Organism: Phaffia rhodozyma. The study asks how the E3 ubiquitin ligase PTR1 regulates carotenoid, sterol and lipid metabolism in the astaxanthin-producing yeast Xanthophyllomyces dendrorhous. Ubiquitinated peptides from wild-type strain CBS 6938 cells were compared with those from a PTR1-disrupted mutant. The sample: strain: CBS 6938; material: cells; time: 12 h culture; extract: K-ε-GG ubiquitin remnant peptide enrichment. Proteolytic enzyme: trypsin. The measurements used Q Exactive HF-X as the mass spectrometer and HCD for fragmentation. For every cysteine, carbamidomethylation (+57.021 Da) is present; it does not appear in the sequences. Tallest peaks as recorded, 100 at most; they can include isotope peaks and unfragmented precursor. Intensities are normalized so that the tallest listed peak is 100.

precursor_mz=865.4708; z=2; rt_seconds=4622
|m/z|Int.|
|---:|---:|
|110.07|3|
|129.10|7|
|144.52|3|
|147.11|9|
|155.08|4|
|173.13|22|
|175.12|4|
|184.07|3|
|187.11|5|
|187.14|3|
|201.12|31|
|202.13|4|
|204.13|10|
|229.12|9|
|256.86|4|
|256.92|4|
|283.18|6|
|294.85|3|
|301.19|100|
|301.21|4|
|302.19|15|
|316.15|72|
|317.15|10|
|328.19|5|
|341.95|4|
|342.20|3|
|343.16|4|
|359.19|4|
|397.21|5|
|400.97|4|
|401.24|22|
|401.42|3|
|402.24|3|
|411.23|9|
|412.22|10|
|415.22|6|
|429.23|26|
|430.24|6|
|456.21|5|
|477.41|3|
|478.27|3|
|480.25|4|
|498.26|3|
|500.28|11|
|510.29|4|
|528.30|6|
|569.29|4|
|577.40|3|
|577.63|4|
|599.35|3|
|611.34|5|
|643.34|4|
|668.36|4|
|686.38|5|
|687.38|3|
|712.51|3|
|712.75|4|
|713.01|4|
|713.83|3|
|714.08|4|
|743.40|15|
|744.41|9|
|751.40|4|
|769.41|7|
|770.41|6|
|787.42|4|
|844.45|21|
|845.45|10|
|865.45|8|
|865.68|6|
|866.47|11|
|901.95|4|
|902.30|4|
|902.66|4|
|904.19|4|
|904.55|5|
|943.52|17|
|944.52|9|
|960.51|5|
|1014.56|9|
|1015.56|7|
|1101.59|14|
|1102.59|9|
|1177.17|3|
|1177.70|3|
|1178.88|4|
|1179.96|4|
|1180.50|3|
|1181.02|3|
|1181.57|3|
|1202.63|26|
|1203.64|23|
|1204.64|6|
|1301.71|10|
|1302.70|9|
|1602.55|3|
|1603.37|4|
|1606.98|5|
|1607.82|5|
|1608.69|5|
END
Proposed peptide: SIDIVTSAVTGSVAQPGK
Match confidence: 0.99
Mass error: +0.7 ppm
Explained intensity: 73%
Bond coverage: 15 of 17
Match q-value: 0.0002
Neutral mass: 1728.927 Da
Marked peaks: y1 +K at 147.11, y2 +G at 204.13, y3 +P at 301.19, y5 +AQ at 500.28, y6 +V at 599.35, y7 +S at 686.38, y8 +G at 743.40, y9 +T at 844.45, y10 +V at 943.52, y11 +A at 1014.56, y12 +S at 1101.59, y13 +T at 1202.63, b2 +SI at 201.12, b3 +D at 316.15, b4 +I at 429.23, b5 +V at 528.30, b8 +TSA at 787.42, y1-H2O at 129.10, y2-NH3 at 187.11, y3-H2O at 283.18, y4-H2O at 411.23, y4-NH3 at 412.22, b5-H2O at 510.29, b6-H2O at 611.34, b8-H2O at 769.41, a2 at 173.13, a4 at 401.24, int PG at 155.08, int ID at 229.12, int DIV at 328.19, int IDI at 342.20, int VTSA at 359.19, b2 13C at 202.13, y3 13C at 302.19, b3 13C at 317.15, a4 13C at 402.24, b4 13C at 430.24, y7 13C at 687.38, y8 13C at 744.41, b8-H2O 13C at 770.41, y9 13C at 845.45, y10 13C at 944.52, y11 13C at 1015.56, y12 13C at 1102.59, y13 13C at 1203.64, y13 13C2 at 1204.64